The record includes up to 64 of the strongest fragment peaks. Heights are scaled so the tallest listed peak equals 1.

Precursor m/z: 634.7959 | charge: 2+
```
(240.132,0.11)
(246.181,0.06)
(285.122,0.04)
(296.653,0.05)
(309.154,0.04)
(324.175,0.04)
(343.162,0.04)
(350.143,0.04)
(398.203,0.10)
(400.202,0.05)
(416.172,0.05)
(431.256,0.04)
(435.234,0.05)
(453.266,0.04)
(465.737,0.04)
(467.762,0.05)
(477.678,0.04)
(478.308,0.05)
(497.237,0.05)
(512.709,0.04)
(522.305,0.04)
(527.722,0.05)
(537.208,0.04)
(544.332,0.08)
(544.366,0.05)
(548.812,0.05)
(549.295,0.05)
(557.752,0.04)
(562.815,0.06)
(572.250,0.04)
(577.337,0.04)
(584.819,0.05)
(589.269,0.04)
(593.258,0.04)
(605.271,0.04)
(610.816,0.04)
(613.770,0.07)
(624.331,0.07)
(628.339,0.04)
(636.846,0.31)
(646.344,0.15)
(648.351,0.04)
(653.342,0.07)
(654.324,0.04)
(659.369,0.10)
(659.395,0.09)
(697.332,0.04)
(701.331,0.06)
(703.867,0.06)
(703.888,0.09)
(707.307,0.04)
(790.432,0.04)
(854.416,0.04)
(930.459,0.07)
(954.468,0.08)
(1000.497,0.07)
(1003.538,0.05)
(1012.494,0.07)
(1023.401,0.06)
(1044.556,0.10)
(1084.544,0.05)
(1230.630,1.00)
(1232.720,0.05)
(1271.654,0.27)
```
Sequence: ADQTGVDLANVK and a potassium ion in place of a proton (+37.956 Da), position not fixed by the fragments
Match probability: 0.40
Precursor neutral mass: 1267.577 Da
Ions assigned:
246.181,y2 +VK
431.256,y4 +AN
544.332,y5 +L
697.332,y6 +D(+37.96)
954.468,y9 +TGV
416.172,b4
1023.401,b10

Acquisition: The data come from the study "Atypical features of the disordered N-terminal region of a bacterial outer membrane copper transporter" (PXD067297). The sample is from Caulobacter vibrioides NA1000. The sample: strain: NA1000; medium: PYE. Digestion of the proteins employed trypsin. Instrument | timsTOF Pro.